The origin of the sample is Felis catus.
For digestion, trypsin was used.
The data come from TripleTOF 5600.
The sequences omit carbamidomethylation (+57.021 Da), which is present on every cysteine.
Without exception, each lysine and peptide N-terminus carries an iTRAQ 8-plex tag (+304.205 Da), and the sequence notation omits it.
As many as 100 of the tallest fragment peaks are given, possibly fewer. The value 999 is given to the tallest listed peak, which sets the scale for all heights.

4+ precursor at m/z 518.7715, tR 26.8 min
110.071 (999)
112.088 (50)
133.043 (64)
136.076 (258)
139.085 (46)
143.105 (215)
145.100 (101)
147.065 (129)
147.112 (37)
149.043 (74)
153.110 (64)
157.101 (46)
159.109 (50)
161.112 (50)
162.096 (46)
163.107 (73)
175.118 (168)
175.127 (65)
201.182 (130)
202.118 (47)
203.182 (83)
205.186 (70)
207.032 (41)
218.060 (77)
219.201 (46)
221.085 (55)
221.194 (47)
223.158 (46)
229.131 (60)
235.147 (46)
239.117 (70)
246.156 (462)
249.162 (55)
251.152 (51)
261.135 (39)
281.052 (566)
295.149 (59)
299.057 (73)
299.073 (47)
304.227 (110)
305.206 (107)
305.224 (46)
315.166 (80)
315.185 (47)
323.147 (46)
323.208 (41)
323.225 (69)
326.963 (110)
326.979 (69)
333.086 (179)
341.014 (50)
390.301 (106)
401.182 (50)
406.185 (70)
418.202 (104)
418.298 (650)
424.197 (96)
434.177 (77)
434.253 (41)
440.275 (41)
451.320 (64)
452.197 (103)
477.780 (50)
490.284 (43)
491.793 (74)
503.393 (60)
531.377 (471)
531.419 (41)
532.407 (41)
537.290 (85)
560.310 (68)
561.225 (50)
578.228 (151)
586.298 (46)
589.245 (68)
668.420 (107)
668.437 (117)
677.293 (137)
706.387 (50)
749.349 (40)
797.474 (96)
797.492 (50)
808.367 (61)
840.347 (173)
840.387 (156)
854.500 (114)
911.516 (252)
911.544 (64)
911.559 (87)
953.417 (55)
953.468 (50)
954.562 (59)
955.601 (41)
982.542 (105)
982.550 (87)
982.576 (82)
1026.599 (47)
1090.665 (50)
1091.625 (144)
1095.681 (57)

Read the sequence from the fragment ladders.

In neutral form, the 4+ precursor at m/z 518.7715 has a mass of 2071.057 Da.

y series, C-terminal end first, starting from the mass of water plus a proton (19.018):
y1 175.118: +156.100 = R
y2 246.156: +71.038 = A
y4 418.202: +172.046 = a gap that may be D + G (this step gives no order)
y5 578.228: +160.026 = C(+57.02)
y6 677.293: +99.065 = V
y7 840.347: +163.054 = Y
Remainder from the last y ion to MH+: 1231.72 = a gap, left open

b ladder (N-terminus first), start = proton (1.007):
b1 418.298: +417.291 = L/I with the terminal +304.21
b2 531.377: +113.079 = L/I
b3 668.437: +137.060 = H
b4 797.474: +129.037 = E
b5 854.500: +57.026 = G
b6 911.516: +57.016 = G
b7 982.550: +71.034 = A

b 982.550 plus y 840.347 differs from the neutral mass plus two protons by 250.17 = a gap, left open

These steps get as far as LLHEGGA[250.17 Da]YVC[172.046 Da]AR, leaving the gaps open. Each L may be isoleucine.

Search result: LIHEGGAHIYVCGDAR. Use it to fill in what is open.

- HI: calculated 250.143, observed 250.17
- GD: calculated 172.048, observed 172.046
The peptide's calculated mass is 2071.058 Da.

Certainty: 0.99
Ion assignments: {"175.12": "y1", "246.16": "y2", "418.20": "y4", "578.23": "y5", "677.29": "y6", "840.35": "y7", "418.30": "b1", "531.38": "b2", "668.44": "b3", "797.47": "b4", "854.50": "b5", "911.52": "b6", "982.55": "b7", "491.79": "b7 2+", "560.31": "b8 2+", "229.13": "y2-NH3", "401.18": "y4-NH3", "390.30": "a1", "503.39": "a2", "954.56": "a7", "218.06": "internal-CG", "323.15": "internal-GGAH", "333.09": "internal-CGD", "110.07": "imm(H)", "133.04": "imm(C(cam))", "136.08": "imm(Y)"}